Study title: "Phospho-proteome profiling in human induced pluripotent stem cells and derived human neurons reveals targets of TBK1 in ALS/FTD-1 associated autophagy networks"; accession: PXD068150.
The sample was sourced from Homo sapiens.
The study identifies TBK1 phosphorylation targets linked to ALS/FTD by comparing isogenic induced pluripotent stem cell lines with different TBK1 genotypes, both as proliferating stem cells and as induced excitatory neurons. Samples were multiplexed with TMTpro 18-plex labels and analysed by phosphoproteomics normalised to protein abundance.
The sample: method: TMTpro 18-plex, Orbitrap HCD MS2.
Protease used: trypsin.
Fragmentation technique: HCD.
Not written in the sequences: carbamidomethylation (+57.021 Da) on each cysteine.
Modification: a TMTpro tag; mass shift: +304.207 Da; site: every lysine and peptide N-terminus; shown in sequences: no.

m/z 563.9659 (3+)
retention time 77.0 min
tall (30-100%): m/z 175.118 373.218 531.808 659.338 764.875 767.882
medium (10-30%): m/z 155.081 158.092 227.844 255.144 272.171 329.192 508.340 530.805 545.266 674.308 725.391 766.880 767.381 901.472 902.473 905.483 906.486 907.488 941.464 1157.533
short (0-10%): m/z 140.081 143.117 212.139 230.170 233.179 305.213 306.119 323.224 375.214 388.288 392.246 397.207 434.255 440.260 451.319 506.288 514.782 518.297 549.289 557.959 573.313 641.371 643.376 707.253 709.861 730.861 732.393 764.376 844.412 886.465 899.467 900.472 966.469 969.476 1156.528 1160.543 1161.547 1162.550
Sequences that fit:
1) GSGSRPGIEGDTPR [99%]
PTMs: only the fixed ones | Elemental formula: C63[13C]7H117N21[15N]2O25 | Theoretical neutral mass: 1688.8767 Da | Mass error: -0.5 ppm | Matched intensity: 36% | Bonds covered: 9 of 13 | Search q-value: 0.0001 | Protein match: Isoform LCRMP-4 of Dihydropyrimidinase-related protein 3 (DPYSL3, Q14195-2) | Organism: Homo sapiens
Interpreted peaks: 158.092 is y1-NH3; 175.118 is y1; 255.144 is y2-NH3; 272.171 is y2; 305.213 is whole tag; 373.218 is y3; 375.214 is b5²⁺; 397.207 is internal PGIE; 506.288 is b3; 545.266 is y5; 549.289 is y10²⁺; 557.959 is p-H2O³⁺; 573.313 is b9²⁺; 659.338 is b11²⁺; 674.308 is y6; 709.861 is b12²⁺; 732.393 is b5-NH3; 844.412 is y8; 886.465 is b7-NH3; 941.464 is y9